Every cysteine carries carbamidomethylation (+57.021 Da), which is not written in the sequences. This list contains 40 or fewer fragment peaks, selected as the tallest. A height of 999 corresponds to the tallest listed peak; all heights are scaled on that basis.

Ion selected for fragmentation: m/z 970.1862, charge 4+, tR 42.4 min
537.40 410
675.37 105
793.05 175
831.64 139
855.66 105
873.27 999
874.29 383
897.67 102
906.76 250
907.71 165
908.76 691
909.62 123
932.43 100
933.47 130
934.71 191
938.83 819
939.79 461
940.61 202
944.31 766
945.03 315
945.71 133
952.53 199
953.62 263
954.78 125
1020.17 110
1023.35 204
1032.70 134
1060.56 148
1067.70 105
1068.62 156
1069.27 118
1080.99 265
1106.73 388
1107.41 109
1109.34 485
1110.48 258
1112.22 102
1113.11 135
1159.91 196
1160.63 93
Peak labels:
mz,ion
675.37,b(6)
873.27,y(17)^2
908.76,y(18)^2
932.43,b(9)
933.47,y(9)-H2O
944.31,y(19)^2
1060.56,b(10)
1067.70,b(23)^2
1068.62,y(34)^3
1080.99,y(22)^2
1109.34,y(23)^2
1159.91,y(24)^2
Putative peptide: AEDEVMEGAQGGEDAATGDSAAAPAAEEPQAPAENAPKPK
Assignment confidence: fairly high, 90%
Modifications: none | Formula: C159H249N45O66S | Matched intensity: 40% | Bonds covered: 9 of 39 | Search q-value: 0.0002 | Protein: Nucleosome assembly protein 1-like 5 (Nap1l5, Q9JJF0) | Residues: 14-53 | Neutral mass: 3876.716 Da | Order not fixed by the main ion series: A1-M6, E7-A9, G11-A16, D19-A21, P24-K40

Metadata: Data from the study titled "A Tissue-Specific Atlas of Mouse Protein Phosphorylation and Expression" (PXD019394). Sample organism: Mus musculus. Conditions of this sample: run type: fraction series; material: brain; extract: whole proteome, in-gel tryptic digest; fraction: 11. Proteins were proteolysed with trypsin. The fragmentation method was CID, and the measurements were made on LTQ Orbitrap. Expect fragment mass errors of up to 0.5 m/z.